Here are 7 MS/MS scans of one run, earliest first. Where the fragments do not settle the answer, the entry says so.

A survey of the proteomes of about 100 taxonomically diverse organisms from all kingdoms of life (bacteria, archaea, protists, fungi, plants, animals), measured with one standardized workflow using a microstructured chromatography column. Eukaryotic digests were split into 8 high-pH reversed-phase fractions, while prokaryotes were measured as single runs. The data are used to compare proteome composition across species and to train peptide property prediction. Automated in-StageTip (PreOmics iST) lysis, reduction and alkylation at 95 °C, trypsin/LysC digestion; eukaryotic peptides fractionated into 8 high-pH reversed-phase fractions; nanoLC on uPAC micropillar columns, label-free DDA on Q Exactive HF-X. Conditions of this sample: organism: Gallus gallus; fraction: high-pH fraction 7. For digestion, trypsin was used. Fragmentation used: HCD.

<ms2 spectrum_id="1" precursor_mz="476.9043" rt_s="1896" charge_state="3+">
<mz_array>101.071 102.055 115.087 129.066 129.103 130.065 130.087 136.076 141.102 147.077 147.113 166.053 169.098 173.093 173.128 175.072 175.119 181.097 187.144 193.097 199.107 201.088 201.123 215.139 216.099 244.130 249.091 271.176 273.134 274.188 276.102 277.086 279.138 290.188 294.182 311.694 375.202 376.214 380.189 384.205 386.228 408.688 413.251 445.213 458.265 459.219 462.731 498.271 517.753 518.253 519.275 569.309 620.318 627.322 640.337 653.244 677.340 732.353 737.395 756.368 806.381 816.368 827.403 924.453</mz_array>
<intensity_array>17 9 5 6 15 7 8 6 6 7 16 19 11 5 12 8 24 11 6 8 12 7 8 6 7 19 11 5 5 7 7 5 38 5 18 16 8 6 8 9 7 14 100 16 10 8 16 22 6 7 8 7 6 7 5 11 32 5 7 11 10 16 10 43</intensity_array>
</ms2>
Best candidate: LSSSQPAEESHVR isolated at M+2 [99%]
Monoisotopic mass: 1425.6848 Da | Share of listed intensity explained: 22% | Bond coverage: 7 of 12 | Taxon: Gallus gallus
Explained peaks:
imm(Q): 101.07
imm(E): 102.06
a2: 173.13
y1: 175.12
b2: 201.12
y2: 274.19
y8++: 462.73
y9-H2O++: 517.75
y9-H2O++ isotope: 518.25
y5: 627.32
y6: 756.37
y7: 827.40
y8: 924.45

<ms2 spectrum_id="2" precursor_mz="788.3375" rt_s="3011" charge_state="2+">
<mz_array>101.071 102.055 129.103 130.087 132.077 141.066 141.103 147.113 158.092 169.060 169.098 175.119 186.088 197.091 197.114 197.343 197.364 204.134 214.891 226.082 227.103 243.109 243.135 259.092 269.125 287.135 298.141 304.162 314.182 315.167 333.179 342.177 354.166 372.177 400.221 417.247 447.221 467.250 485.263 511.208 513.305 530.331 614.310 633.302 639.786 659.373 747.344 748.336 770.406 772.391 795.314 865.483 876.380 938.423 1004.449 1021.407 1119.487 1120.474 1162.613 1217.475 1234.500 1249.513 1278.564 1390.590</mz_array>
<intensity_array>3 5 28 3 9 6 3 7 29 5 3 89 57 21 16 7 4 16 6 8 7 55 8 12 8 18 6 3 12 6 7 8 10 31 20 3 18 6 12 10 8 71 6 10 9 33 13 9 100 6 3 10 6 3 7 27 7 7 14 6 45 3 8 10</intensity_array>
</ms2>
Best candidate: NAGVN[+0.9840]DQENWNEGK [90%]
Monoisotopic mass: 1574.6597 Da | Share of listed intensity explained: 36% | Bond coverage: 11 of 13
Explained peaks:
imm(Q): 101.07
imm(E): 102.06
y1-H2O: 129.10
y1-NH3: 130.09
y1: 147.11
a2: 158.09
b2-NH3: 169.06
b2: 186.09
y2: 204.13
b3-NH3: 226.08
b3: 243.11
a4: 314.18
y3-H2O: 315.17
y3: 333.18
b4: 342.18
y4: 447.22
y5: 633.30
y6: 747.34
y7: 876.38
y8: 1004.45
y10-NH3: 1217.48
y10: 1234.50
y12: 1390.59

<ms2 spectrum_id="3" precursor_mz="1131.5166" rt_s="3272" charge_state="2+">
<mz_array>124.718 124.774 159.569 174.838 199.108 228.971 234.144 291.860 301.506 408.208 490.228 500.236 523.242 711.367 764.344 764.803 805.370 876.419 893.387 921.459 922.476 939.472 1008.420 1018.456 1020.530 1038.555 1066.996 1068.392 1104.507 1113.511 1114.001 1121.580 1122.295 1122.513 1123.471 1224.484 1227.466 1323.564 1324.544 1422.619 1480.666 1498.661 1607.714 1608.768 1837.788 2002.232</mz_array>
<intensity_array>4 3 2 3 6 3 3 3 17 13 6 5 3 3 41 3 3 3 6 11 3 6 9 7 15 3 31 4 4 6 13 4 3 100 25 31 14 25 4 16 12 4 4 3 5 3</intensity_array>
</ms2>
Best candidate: EPPTTEK[+57.0215]VVTDDEPGSDSSSK [70%]
Explained peaks:
a2: 199.11
y2: 234.14
y4: 408.21
y5: 523.24
int(PPTTEK[+57.0215]): 711.37
y8: 764.34
y9: 893.39
b8-H2O: 921.46
b8: 939.47
y10: 1008.42
y19++: 1018.46
b9-H2O: 1020.53
b9: 1038.56
y20++: 1067.00
b10-H2O: 1121.58
parent-H2O++: 1122.51
y12: 1224.48
y13: 1323.56
y14: 1422.62
b13-H2O: 1480.67
b13: 1498.66
y15: 1607.71
b17-NH3: 1837.79

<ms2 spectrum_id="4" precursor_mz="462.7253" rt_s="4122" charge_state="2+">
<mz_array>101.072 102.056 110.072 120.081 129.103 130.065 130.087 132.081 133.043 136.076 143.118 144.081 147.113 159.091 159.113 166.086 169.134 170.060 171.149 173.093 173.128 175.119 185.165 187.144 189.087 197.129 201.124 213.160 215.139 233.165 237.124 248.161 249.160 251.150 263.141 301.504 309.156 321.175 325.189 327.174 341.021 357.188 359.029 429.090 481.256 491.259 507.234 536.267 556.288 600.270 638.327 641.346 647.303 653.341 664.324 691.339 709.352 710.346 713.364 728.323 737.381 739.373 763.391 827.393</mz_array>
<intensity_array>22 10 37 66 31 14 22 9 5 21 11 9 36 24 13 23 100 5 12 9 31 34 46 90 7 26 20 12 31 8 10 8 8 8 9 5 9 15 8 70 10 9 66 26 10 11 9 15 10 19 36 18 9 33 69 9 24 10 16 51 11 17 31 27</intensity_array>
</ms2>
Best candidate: PVQMM[+15.9949]FR [30%]; alternatively PVQM[+15.9949]MFR [20%]
Explained peaks, assuming the first:
imm(Q): 101.07
imm(F): 120.08
a2: 169.13
y1: 175.12
b2: 197.13
b3: 325.19
y4-CH4SO: 536.27
y4: 600.27
y5-CH4SO: 664.32
y5: 728.32
y6-CH4SO: 763.39
y6: 827.39

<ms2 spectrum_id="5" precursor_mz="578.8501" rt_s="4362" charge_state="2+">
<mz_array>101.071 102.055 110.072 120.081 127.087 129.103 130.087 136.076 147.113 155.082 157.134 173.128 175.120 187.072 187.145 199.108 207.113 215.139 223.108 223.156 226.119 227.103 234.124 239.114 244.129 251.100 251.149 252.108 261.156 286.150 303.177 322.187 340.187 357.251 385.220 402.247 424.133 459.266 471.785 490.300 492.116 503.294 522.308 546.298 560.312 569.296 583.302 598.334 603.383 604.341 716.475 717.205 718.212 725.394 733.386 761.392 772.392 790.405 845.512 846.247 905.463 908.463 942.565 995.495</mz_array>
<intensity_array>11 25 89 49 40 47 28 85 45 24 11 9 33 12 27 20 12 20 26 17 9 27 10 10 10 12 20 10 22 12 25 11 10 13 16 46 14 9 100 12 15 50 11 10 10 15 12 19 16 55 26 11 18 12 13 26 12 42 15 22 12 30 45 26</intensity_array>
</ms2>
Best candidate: unidentified

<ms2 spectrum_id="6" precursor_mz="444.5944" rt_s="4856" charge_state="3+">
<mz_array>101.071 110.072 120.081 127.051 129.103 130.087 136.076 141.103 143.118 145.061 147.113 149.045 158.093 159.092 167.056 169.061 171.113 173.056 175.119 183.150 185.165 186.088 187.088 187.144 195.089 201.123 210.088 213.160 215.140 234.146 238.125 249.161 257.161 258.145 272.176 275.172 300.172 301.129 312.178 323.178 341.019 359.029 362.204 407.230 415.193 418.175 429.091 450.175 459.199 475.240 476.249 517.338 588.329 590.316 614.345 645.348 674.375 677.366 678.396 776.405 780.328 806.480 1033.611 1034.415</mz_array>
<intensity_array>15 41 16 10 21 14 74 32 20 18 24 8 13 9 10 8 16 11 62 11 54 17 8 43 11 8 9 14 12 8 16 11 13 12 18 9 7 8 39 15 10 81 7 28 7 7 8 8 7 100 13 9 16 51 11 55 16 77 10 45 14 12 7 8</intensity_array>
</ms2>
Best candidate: LGQNLTK[+57.0215]IPYK [40%]
Explained peaks:
imm(Q): 101.07
y1-H2O: 129.10
y1-NH3: 130.09
imm(Y): 136.08
a2: 143.12
y1: 147.11
b2: 171.11
y3: 407.23
y6: 806.48
y8: 1033.61

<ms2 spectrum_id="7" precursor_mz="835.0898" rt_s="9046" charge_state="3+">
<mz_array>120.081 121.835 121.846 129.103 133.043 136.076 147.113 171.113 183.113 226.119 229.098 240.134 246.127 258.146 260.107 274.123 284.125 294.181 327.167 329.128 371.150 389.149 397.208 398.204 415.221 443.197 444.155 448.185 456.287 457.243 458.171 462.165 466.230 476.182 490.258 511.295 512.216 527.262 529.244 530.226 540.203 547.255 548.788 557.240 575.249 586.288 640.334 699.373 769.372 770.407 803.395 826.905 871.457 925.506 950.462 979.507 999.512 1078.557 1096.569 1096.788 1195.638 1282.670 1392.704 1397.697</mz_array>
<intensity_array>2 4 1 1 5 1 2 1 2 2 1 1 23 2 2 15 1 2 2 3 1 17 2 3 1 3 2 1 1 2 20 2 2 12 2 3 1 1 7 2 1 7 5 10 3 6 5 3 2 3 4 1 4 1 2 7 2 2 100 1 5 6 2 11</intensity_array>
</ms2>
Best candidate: IGSLYDDVFVSGPATPLNQGGHTR isolated at M+2 [90%]
Monoisotopic mass: 2500.2347 Da | Share of listed intensity explained: 6% | Bond coverage: 5 of 23 | Taxon: Gallus gallus
Explained peaks:
imm(F): 120.08
imm(Y): 136.08
b2: 171.11
b3-H2O: 240.13
b3: 258.15
y9++: 490.26
y7: 769.37
y9: 979.51
y14: 1392.70